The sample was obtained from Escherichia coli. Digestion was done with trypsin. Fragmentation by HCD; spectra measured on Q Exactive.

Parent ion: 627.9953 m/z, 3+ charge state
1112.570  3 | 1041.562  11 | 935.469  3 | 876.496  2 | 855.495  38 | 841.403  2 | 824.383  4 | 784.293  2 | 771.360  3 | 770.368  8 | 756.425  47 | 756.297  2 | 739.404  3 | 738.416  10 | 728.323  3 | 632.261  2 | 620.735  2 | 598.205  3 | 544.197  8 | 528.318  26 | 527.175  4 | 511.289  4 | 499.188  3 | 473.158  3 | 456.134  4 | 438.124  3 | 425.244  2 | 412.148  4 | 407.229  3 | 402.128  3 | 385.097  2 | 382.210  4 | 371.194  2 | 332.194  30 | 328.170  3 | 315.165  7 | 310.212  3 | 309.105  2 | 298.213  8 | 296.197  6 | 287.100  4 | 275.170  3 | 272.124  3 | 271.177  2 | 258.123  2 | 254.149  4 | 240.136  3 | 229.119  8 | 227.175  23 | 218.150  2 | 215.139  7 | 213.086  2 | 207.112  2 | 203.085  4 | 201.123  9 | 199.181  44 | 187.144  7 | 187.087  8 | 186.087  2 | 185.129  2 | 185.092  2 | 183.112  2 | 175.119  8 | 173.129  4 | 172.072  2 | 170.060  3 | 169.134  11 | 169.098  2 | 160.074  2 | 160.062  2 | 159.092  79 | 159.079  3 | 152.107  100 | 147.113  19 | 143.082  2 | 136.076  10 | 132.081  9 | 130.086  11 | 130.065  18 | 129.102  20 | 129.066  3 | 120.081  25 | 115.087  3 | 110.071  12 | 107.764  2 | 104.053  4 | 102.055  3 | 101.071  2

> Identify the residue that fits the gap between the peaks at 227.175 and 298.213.
A residue mass of 71.037, that of alanine (A), matches the observed gap of 71.038.

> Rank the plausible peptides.
1. IIAADNGDAWVEVK[Crotonyl]GQK: 99%

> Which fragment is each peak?
  147.113 y1
  275.170 y2
  332.194 y3
  528.318 y4
  756.425 y6
  855.495 y7
  1041.562 y8
  227.175 b2
  298.213 b3
  770.368 b8
  841.403 b9
  129.102 y1-H2O
  130.086 y1-NH3
  315.165 y3-NH3
  511.289 y4-NH3
  738.416 y6-H2O
  739.404 y6-NH3
  824.383 b9-NH3
  199.181 a2
  115.087 internal AA-CO
  143.082 internal AA
  172.072 internal NG
  185.129 internal IA
  186.087 internal GQ
  201.123 internal VE-CO
  229.119 internal VE
  254.149 internal K[Crotonyl]G
  258.123 internal AW
  287.100 internal DNG
  296.197 internal VK[Crotonyl]
  371.194 internal IAAD
  382.210 internal K[Crotonyl]GQ
  402.128 internal DNGD
  101.071 imm Q
  102.055 imm E
  159.092 imm W

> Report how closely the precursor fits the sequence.
Error +0.4 ppm vs. calculated m/z 627.9950.

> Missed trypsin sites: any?
None were missed.

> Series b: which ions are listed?
b2, b3, b8 and b9.

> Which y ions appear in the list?
y1, y2, y3, y4, y6, y7 and y8.